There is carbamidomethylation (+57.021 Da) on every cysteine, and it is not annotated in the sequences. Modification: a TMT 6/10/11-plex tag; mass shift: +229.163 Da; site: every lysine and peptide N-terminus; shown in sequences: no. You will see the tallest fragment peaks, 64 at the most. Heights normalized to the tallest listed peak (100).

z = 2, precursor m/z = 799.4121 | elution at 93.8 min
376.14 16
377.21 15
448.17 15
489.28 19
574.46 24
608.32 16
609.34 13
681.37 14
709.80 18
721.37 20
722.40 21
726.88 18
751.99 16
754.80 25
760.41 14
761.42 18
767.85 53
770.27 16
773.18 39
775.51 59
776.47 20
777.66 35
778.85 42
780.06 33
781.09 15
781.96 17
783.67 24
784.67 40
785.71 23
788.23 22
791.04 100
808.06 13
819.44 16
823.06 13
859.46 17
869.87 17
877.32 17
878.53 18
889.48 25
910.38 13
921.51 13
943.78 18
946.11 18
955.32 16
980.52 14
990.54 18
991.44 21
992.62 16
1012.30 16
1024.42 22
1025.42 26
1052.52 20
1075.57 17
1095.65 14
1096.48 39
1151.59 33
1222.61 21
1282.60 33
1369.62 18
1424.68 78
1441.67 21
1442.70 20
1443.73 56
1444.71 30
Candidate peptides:
1. SWAFSTAAVASDR 60%
Fragment annotation: [(448.17, "y4"), (877.32, "y9"), (1024.42, "y10 +F"), (1095.65, "y11 +A"), (574.46, "b3 +SWA"), (721.37, "b4 +F"), (980.52, "b7 +STA"), (859.46, "y9-H2O")]

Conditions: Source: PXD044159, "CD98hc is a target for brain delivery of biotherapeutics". Sample source (organism): Homo sapiens. Enzymatic digestion was performed using trypsin. The measurements used Orbitrap Fusion as the mass spectrometer and CID for fragmentation. Low-resolution MS/MS; allow 0.5 m/z on fragment masses.